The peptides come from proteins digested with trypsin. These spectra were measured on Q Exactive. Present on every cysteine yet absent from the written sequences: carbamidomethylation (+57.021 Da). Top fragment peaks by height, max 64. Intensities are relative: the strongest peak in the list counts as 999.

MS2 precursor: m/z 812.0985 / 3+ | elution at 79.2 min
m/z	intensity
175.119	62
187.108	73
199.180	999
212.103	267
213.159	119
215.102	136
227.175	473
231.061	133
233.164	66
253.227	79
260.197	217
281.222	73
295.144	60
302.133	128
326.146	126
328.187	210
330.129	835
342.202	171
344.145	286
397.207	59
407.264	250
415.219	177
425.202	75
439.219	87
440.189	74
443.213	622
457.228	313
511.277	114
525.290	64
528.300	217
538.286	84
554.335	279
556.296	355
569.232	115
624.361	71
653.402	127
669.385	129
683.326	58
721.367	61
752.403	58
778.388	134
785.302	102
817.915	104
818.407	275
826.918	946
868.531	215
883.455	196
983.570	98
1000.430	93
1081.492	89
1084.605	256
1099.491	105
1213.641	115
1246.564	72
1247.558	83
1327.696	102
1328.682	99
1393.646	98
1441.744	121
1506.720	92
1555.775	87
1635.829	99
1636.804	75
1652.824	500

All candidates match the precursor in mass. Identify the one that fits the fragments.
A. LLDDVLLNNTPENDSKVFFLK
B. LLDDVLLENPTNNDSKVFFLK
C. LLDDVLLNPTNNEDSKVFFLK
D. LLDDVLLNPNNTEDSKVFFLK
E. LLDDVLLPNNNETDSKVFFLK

Candidate E, LLDDVLLPNNNETDSKVFFLK. b and y ion matches: 14 for A, 14 for B, 16 for C, 18 for D and 21 for E.

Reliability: 99%
Assignments: 260.20 y2; 407.26 y3; 554.34 y4; 653.40 y5; 868.53 y7; 983.57 y8; 1084.61 y9; 1213.64 y10; 1327.70 y11; 1441.74 y12; 721.37 y12 2+; 1555.78 y13; 778.39 y13 2+; 1652.82 y14; 826.92 y14 2+; 883.46 y15 2+; 227.18 b2; 342.20 b3; 457.23 b4; 556.30 b5; 669.39 b6; 817.92 y14-H2O 2+; 818.41 y14-NH3 2+; 439.22 b4-H2O; 538.29 b5-H2O; 199.18 a2; 528.30 a5; 187.11 int. DV-CO; 212.10 int. PN; 213.16 int. VL; 215.10 int. DV; 231.06 int. DD; 295.14 int. FF; 326.15 int. PNN; 328.19 int. DVL; 330.13 int. DDV; 344.15 int. LDD; 440.19 int. PNNN; 443.21 int. LDDV; 569.23 int. PNNNE